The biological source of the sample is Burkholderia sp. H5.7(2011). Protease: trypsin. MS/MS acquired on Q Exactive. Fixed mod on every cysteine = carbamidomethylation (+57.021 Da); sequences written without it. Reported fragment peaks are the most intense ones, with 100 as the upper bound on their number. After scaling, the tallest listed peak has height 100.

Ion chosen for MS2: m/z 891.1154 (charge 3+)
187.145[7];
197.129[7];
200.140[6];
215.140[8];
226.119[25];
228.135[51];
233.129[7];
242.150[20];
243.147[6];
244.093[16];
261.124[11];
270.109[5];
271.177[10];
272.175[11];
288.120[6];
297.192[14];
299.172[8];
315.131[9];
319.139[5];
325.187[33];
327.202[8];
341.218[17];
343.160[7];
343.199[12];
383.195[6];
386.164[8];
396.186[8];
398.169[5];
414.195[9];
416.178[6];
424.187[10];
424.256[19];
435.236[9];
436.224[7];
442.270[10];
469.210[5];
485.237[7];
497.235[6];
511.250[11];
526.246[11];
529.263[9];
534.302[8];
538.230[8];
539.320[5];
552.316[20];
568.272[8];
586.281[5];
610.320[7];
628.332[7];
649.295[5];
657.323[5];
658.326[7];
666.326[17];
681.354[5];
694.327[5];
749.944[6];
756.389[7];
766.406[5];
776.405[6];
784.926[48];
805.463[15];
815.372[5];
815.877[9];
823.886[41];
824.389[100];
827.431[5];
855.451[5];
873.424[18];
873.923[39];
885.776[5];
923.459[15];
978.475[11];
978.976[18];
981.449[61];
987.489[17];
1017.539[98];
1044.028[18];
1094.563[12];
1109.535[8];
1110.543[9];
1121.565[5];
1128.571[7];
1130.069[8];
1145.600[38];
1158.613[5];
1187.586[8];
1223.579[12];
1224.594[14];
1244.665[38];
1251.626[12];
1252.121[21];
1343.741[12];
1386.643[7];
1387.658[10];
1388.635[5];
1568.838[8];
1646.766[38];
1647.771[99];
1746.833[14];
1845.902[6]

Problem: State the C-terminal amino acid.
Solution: R, arginine.

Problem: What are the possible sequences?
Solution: AVGADATLQVVPYYNKPTQEGMYR (prob. 99%)

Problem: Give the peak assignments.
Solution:
a3+: 200.140
b3+: 228.135
int GAD: 244.093
int DAT-H2O: 270.109
a4+: 271.177
int DAT: 288.120
b4+: 299.172
int QEG: 315.131
y5-H2O++: 319.139
int TLQ-H2O: 325.187
int QVV: 327.202
int LQV: 341.218
int VGAD: 343.160
int TLQ: 343.199
b5-H2O+: 396.186
b5+: 414.195
int TQEG: 416.178
int PYY: 424.187
int QVVP: 424.256
int TLQV: 442.270
b6+: 485.237
y4+: 526.246
int PYYN: 538.230
b7-H2O+: 568.272
b7+: 586.281
int PYYNK: 666.326
b8-H2O+: 681.354
y13-NH3++: 815.372
y13-NH3++ iso1: 815.877
y13++: 823.886
b9+: 827.431
y14++: 873.424
y16-NH3++: 978.475
y16-NH3++ iso1: 978.976
y8+: 981.449
y9+: 1109.535
y9+ iso1: 1110.543
y10+: 1223.579
y11+: 1386.643
y11+ iso1: 1387.658
y13+: 1646.766

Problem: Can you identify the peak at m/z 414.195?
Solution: For m/z 414.195, the assignment is b5+: the first 5 residues (AVGAD), charge 1+.